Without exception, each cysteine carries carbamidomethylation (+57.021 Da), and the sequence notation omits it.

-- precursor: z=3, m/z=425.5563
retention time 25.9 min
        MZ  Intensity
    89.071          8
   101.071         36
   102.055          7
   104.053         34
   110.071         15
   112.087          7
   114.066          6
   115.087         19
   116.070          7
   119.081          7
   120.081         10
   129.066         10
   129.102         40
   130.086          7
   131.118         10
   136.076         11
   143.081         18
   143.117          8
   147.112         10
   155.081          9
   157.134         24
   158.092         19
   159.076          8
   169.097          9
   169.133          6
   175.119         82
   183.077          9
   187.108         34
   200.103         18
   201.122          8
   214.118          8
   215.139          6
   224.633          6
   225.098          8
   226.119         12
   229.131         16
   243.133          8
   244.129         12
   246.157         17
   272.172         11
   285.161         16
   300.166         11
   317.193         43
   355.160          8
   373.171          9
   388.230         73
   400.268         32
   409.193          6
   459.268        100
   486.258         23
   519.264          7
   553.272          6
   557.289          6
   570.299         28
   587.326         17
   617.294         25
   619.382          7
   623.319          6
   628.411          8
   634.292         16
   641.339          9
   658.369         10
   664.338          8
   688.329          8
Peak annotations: 175.12 = y1 | 246.16 = y2 | 317.19 = y3 | 388.23 = y4 | 459.27 = y5 | 587.33 = y6 | 658.37 = y7 | 244.13 = b2 | 373.17 = b3 | 486.26 = b4 | 617.29 = b5 | 688.33 = b6 | 158.09 = y1-NH3 | 229.13 = y2-NH3 | 300.17 = y3-NH3 | 570.30 = y6-NH3 | 641.34 = y7-NH3 | 226.12 = b2-H2O | 355.16 = b3-H2O | 115.09 = int(AA-CO) | 143.08 = int(AA) | 200.10 = int(AQ) | 214.12 = int(AAA) | 215.14 = int(EL-CO) | 243.13 = int(EL) | 101.07 = imm Q | 102.06 = imm E | 104.05 = imm M | 112.09 = imm R-NH3
Best hit: DKELMAQAAAAR
Estimated probability: 0.98
PTMs: none | Molecular formula: C52H91N17O18S | Calculated mass: 1273.6449 Da | Error: +1.7 ppm | Explained intensity: 63% | Backbone bonds with an ion: 10 of 11 | Measured neutral mass: 1273.647 Da | Order taken from the database: D1-K2

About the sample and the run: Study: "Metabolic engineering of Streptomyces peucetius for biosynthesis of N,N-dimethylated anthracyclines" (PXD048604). The sample under study is from Streptomyces peucetius subsp. caesius. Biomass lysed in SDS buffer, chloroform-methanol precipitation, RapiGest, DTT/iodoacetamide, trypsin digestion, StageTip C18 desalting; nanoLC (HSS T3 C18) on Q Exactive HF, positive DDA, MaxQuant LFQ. Digested with trypsin. Instrument used: Q Exactive HF. Fragmentation used: HCD.